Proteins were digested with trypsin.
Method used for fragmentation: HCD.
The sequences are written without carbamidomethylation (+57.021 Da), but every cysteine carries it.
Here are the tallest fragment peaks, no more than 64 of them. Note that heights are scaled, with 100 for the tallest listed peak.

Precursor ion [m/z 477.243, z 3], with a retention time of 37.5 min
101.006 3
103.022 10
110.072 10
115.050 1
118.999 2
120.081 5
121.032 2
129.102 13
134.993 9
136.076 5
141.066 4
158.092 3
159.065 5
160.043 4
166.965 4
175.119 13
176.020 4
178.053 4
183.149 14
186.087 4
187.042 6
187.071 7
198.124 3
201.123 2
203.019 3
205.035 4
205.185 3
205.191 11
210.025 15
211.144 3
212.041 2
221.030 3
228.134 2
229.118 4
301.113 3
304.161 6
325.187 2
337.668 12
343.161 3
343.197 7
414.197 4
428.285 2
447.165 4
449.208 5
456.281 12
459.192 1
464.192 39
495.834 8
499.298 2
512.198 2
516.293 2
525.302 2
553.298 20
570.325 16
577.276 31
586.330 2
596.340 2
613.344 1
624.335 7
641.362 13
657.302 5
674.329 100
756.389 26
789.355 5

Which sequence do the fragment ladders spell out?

A precursor at m/z 477.243 with charge 3+ means a neutral mass of 1428.707 Da.

y ions in order from the C-terminus, measured from water plus a proton (19.018):
y1 175.119: +156.101 = R
y2 304.161: +129.042 = E
y3 464.192: +160.031 = C(+57.02)
y4 577.276: +113.084 = L/I
y5 674.329: +97.053 = P
y6 789.355: +115.026 = D
The gap from the last y ion to the whole peptide (MH+) is 640.36, which corresponds to residues left unassigned

From the N-terminus, the b series, with one proton (1.007) as its origin:
b? 343.197: +342.190 = a gap that may be R + W (this step gives no order)
b? 456.281: +113.084 = L/I
b? 570.325: +114.044 = N
b? 641.362: +71.037 = A
b? 756.389: +115.027 = D

Result: <gap 342.190>LNADPLCER, incomplete where a mass is shown. Mass does not tell L from I, so L stands for either.

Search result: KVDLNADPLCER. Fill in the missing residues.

The gap of 342.190 is KVD, calculated 342.190.
Peptide mass: 1428.703 Da (calculated).

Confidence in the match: 99%
Fragment assignments: 158.092: y1-NH3 | 175.119: y1 | 186.087: NA internal | 187.071: AD internal | 201.123: DL-CO internal | 211.144: b2-NH3 | 228.134: LN internal | 229.118: DL internal | 301.113: NAD internal | 304.161: y2 | 325.187: b3-H2O | 337.668: y5 2+ | 343.161: DLN internal | 343.197: b3 | 414.197: DLNA internal | 428.285: a4 | 447.165: y3-NH3 | 456.281: b4 | 464.192: y3 | 553.298: b5-NH3 | 570.325: b5 | 577.276: y4 | 624.335: b6-NH3 | 641.362: b6 | 657.302: y5-NH3 | 674.329: y5 | 756.389: b7 | 789.355: y6